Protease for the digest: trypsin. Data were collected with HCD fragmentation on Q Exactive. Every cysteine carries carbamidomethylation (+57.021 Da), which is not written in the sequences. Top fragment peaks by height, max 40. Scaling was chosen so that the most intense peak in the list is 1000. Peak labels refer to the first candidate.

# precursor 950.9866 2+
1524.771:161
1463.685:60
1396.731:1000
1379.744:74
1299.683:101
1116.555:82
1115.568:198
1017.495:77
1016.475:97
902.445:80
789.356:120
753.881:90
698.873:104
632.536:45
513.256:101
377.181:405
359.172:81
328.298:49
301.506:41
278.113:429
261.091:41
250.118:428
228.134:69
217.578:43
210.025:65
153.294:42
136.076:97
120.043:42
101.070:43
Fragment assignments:
- 513.256: y4+
- 789.356: y6+
- 902.445: y7+
- 1016.475: y8+
- 1115.568: y9+
- 1299.683: y11+
- 1396.731: y12+
- 698.873: y12++
- 1524.771: y13+
- 278.113: b2+
- 377.181: b3+
- 753.881: y13-H2O++
- 261.091: b2-NH3+
- 359.172: b3-H2O+
- 250.118: a2+
- 228.134: VQ internal
- 101.070: Q immonium
- 136.076: Y immonium
Matches:
1) NYVQPAIVNLFESHNR - very strong, 99%
PTMs: none
Measured neutral mass: 1899.959 Da
Order not fixed by the main ion series: N1-Y2, A6-I7, F11-E12, S13-R16